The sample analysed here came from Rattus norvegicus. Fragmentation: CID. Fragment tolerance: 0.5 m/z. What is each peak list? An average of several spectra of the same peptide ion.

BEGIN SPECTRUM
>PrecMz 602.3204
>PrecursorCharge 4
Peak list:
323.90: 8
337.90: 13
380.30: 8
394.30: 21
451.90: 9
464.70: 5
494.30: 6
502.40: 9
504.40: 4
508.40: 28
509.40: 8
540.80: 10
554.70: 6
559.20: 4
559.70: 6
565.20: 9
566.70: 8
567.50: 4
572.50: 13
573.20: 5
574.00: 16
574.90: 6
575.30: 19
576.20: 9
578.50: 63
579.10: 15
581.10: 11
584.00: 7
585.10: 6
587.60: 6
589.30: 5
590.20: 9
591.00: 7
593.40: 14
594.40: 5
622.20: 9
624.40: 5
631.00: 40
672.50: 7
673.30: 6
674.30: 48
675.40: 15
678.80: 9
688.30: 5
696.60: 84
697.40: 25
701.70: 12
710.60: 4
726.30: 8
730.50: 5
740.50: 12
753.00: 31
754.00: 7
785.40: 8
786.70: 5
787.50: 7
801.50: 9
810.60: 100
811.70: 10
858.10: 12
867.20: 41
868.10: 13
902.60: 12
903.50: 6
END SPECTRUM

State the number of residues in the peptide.
Peptide length = 21 residues.

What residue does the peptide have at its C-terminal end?
It is lysine (K).

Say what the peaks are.
566.70 = y10^2, 631.00 = y11^2 +Q, 696.60 = y12^2 +M, 753.00 = y13^2 +L, 810.60 = y14^2 +D, 540.80 = y14^3, 867.20 = y15^2 +L, 578.50 = y15^3, 504.40 = b4, 575.30 = b5 +A, 674.30 = b6 +V, 337.90 = b6^2, 787.50 = b7 +L, 394.30 = b7^2, 902.60 = b8 +D, 451.90 = b8^2, 508.40 = b9^2 +L, 574.00 = b10^2 +M, 576.20 = b5+i, 675.40 = b6+i, 903.50 = b8+i

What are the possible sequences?
ARFEAVLDLMQQLQDLGHPPK
Est. probability: 99%

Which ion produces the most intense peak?
Ion y14^2 is the peak at m/z 810.60: the last 14 residues (DLMQQLQDLGHPPK), charge 2+.